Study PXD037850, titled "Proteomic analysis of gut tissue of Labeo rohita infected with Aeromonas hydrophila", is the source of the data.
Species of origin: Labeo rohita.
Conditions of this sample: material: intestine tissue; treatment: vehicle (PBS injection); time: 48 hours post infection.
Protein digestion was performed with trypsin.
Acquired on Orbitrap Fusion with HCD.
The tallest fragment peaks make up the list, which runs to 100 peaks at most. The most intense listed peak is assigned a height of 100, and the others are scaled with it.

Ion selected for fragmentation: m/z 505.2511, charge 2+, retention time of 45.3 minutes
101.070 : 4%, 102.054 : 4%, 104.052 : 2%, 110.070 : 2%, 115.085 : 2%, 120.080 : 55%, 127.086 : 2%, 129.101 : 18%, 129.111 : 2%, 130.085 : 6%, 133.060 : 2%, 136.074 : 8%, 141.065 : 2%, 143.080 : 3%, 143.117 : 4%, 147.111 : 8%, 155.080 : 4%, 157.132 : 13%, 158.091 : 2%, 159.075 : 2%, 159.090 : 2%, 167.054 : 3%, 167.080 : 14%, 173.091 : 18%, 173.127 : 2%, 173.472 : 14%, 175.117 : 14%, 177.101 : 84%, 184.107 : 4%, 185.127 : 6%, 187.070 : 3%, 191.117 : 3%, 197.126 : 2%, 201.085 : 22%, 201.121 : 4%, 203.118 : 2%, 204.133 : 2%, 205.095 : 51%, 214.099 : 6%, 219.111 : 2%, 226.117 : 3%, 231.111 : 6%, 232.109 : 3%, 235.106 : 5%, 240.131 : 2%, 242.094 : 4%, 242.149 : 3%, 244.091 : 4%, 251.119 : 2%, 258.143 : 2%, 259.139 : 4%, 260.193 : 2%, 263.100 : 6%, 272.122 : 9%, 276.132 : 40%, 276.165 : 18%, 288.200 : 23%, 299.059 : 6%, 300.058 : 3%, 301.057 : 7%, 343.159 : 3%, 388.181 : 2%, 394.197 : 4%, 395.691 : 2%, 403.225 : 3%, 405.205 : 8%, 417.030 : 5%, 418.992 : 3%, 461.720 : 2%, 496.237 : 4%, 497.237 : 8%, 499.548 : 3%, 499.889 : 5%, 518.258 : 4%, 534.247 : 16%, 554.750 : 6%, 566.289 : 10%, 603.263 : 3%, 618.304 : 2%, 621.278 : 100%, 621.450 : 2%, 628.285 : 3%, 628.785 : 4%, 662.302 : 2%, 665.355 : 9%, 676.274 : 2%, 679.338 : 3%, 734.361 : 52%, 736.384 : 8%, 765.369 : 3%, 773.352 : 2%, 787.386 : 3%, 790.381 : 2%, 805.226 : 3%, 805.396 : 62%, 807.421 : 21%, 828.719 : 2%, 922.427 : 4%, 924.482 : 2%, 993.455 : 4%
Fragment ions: Imm-E at 102.054 | Imm-F at 120.080 | Imm-R at 129.111 | internal AL-CO at 157.132 | y1-NH3 at 158.091 | internal LS-CO at 173.127 | y1 at 175.117 | a2 at 177.101 | internal AL at 185.127 | internal FA-CO at 191.117 | internal LS at 201.121 | b2 at 205.095 | internal FA at 219.111 | y2-NH3 at 259.139 | b3 at 276.132 | y2 at 276.165 | y3-NH3 at 388.181 | y7-H2O++ at 394.197 | y3 at 405.205 | prec-H2O++ at 496.237 | y4 at 534.247 | y5-H2O at 603.263 | y5 at 621.278 | y6 at 734.361 | y7-H2O at 787.386 | y7 at 805.396
Likeliest peptide: GFALSEETR - 99%
Error: +0.0 ppm
Share of listed intensity explained: 59%
Bonds covered: 7 of 8
Protein match: Fibrillin-1 (ROHU_027527, A0A498M6Z5)
Neutral mass: 1008.488 Da
Order not shown by the fragments: G1-F2
Likely co-fragmented peptide: AEAAVYDIR [z=2] - b2 at 201.085 | b3 at 272.122 | y2 at 288.200 | b4 at 343.159 | y3 at 403.225 | y4 at 566.289 | y5 at 665.355